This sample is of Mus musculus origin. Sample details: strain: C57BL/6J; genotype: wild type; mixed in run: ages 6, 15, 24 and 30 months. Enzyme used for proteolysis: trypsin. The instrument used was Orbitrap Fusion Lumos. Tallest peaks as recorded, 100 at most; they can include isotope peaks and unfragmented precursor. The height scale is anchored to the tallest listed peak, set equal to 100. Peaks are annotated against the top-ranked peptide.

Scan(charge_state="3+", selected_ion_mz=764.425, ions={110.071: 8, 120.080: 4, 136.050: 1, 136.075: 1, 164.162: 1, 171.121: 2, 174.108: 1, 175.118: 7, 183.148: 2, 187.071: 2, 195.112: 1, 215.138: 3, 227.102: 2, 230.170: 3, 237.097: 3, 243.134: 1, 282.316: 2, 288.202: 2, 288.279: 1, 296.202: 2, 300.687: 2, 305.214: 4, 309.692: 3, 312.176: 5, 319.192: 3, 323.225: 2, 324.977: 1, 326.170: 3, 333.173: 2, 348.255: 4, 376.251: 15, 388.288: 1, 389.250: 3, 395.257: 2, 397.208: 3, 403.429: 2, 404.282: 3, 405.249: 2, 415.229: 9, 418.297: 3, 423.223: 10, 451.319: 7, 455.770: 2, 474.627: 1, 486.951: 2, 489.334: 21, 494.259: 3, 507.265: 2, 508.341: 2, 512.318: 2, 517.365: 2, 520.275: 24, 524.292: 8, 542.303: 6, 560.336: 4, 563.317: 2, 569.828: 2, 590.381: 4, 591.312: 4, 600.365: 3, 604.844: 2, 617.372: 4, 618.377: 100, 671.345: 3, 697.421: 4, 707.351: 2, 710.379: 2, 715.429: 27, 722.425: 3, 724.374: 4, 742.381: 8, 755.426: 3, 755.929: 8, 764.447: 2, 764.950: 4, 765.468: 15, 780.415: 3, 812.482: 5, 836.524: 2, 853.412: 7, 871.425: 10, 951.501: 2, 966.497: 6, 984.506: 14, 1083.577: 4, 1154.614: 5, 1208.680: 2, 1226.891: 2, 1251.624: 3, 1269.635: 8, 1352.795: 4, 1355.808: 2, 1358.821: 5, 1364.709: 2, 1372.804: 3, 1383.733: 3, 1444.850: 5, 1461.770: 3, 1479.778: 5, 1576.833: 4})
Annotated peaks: y1 = 175.118; y2 = 288.202; y3 = 389.250; y4 = 542.303; y5 = 671.345; y6 = 742.381; y7 = 871.425; y8 = 984.506; y9 = 1083.577; y10 = 1154.614; y11 = 1269.635; y13 = 1479.778; y14 = 1576.833; b1 = 376.251; b2 = 489.334; b3 = 618.377; b4 = 715.429; b5 = 812.482; b9 = 1208.680; y4-H2O = 524.292; y6-H2O = 724.374; y7-H2O = 853.412; y8-H2O = 966.497; y11-H2O = 1251.624; y12-H2O = 1364.709; y13-H2O = 1461.770; b3-H2O = 600.365; b4-H2O = 697.421; a1 = 348.255; a3 = 590.381; int. DA = 187.071; int. PP = 195.112; int. TL = 215.138; int. EP = 227.102; int. IE = 243.134; int. PLD = 326.170; int. PLDA = 397.208; int. PPPL = 405.249; int. PPLD = 423.223; int. PPLDA = 494.259; int. PPPLD = 520.275; int. PPPLDA = 591.312; Imm-H = 110.071; whole tag = 305.214
Best candidate: (+304.21)-AIEPPPLDAVIEAEH(+15.99)TLR (75%)